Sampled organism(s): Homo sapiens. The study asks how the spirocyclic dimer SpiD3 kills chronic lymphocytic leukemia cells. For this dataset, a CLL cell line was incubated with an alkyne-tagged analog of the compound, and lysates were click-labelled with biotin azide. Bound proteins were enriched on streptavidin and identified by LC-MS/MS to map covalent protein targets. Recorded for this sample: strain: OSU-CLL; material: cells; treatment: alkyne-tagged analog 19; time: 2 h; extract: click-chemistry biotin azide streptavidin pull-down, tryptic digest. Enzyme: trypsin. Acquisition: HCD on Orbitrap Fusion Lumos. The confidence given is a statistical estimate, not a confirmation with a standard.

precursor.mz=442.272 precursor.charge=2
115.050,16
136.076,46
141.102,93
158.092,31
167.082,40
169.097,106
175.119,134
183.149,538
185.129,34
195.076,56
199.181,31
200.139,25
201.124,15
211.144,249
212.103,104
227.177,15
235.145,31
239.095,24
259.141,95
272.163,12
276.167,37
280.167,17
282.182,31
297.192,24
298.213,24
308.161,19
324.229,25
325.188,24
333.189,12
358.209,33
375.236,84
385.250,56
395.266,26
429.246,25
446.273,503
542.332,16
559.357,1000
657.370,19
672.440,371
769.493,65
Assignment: NPLLIWK
Est. probability: 65%
Neutral mass: 882.529 Da
Identified fragments: 333.189 y2, 446.273 y3, 559.357 y4, 672.440 y5, 769.493 y6, 385.250 y6^2+, 212.103 b2, 325.188 b3, 429.246 y3-NH3, 542.332 y4-NH3, 195.076 b2-NH3, 308.161 b3-NH3, 297.192 a3, 183.149 internal PL-CO, 211.144 internal PL, 324.229 internal PLL